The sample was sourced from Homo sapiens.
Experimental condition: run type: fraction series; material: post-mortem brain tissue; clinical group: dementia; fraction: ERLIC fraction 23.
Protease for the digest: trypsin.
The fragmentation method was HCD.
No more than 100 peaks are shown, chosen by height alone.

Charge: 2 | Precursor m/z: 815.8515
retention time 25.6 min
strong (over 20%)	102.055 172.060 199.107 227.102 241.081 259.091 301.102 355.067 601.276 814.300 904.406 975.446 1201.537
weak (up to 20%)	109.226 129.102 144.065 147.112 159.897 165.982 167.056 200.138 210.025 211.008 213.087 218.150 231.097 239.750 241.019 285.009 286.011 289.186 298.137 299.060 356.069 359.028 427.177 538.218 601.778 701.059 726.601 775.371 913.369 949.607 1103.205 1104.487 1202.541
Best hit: [+42.0106]-EEEPEAEEEEVAAK, probability 99%
Modified residues: acetylation on the N-terminus
Chemical formula: C67H103N15O32
Backbone bonds with an ion: 10 of 13
From protein: Neurofilament medium polypeptide (NEFM, P07197)
Protein's organism: Homo sapiens
Observed mass: 1629.688 Da
Residues the ladder does not order: E8-V11
Labelled peaks:
ion	m/z
imm(E)	102.055
y1-H2O	129.102
a1	144.065
y1	147.112
b1	172.060
y2-H2O	200.138
y2	218.150
y3	289.186
internal-PEA	298.137
b2	301.102
internal-EPEA	427.177
y11^2+	601.276
y11^2+ isotope	601.778
y7	775.371
y8	904.406
y9	975.446
y10	1104.487
y11	1201.537
y11 isotope	1202.541